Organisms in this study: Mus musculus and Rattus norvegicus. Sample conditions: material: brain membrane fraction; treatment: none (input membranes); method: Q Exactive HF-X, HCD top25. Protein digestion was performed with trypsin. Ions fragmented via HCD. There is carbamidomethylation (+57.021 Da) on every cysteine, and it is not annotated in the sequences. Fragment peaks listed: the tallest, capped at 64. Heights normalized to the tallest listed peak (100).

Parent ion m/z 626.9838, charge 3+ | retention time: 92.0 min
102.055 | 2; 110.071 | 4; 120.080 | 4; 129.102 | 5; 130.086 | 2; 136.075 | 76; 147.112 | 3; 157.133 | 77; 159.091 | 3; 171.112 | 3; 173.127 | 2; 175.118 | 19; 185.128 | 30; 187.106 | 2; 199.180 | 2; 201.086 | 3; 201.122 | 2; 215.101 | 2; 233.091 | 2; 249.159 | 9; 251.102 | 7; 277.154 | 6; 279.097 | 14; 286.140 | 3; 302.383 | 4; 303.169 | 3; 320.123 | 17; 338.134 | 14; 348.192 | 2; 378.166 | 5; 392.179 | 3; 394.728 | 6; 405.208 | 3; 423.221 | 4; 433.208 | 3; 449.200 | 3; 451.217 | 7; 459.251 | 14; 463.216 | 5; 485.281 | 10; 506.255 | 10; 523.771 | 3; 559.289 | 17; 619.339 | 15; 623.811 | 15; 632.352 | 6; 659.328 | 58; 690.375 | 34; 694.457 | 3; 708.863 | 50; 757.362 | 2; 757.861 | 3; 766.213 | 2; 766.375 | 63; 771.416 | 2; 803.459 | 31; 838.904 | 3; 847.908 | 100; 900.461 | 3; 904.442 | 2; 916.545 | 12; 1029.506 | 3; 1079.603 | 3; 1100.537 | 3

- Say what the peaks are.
  175.118 [y1]; 485.281 [y5]; 632.352 [y6]; 394.728 [y7^2]; 459.251 [y8^2]; 523.771 [y9^2]; 559.289 [y10^2]; 623.811 [y11^2]; 659.328 [y12^2]; 708.863 [y13^2]; 766.375 [y14^2]; 847.908 [y15^2]; 904.442 [y16^2]; 185.128 [b2]; 348.192 [b3]; 463.216 [b4]; 771.416 [y7-NH3]; 900.461 [y8-NH3]; 1029.506 [y9-NH3]; 1100.537 [y10-NH3]; 757.861 [y14-NH3^2]; 838.904 [y15-H2O^2]; 157.133 [a2]; 171.112 [internal VA]; 187.106 [internal DV-CO]; 201.086 [internal AE]; 215.101 [internal DV]; 249.159 [internal LY-CO]; 251.102 [internal YD-CO]; 277.154 [internal LY]; 279.097 [internal YD]; 286.140 [internal DVA]; 378.166 [internal YDV]; 392.179 [internal LYD]; 449.200 [internal YDVA]; 102.055 [immonium E]; 120.080 [immonium F]; 136.075 [immonium Y]

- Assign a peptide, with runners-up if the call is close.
  ALYDVAEAEERFPAAAR
Certainty: very strong, 99%
Not ruled out: n/a

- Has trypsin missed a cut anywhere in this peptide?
  1, namely after R11.